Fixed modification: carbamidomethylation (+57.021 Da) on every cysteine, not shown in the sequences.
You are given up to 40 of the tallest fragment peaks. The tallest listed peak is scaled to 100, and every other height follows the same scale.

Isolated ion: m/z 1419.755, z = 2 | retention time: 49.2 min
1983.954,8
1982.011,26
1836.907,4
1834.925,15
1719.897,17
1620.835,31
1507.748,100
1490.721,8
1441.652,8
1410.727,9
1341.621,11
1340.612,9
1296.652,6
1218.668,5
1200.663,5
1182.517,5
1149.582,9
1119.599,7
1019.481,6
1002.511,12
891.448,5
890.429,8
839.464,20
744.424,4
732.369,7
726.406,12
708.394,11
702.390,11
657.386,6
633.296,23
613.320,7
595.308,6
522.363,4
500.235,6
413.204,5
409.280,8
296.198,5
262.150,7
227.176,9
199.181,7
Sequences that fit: {"LILSETSIFDVLPNFFYHSNQVVR": "90%"}
Share of listed intensity explained: 65%
Bonds covered: 12 of 23
Protein: Acetyl-CoA carboxylase 1 (ACACA, Q13085)
Protein's organism: Homo sapiens
Measured neutral mass: 2837.495 Da
Order not shown by the fragments: L3-T6, P13-N14, Y17-H18, S19-R24
Interpreted peaks:
* 702.390 = y6
* 1002.511 = y8
* 1149.582 = y9
* 1296.652 = y10
* 1507.748 = y12
* 1620.835 = y13
* 1719.897 = y14
* 1834.925 = y15
* 1982.011 = y16
* 227.176 = b2
* 657.386 = b6
* 744.424 = b7
* 1119.599 = b10
* 1218.668 = b11
* 1490.721 = y12-NH3
* 409.280 = b4-H2O
* 726.406 = b7-H2O
* 1200.663 = b11-H2O
* 199.181 = a2
* 1410.727 = precursor-H2O++

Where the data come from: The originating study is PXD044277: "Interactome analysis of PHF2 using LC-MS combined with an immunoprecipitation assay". This sample is of Homo sapiens origin. The sample: strain: HepG2; material: cells; genotype: overexpression of Flag/SBP-tagged PHF2; extract: streptavidin affinity pull-down; treatment: bait: Flag/SBP-PHF2. The peptides result from digestion with trypsin. Spectra were recorded on Q Exactive using HCD fragmentation.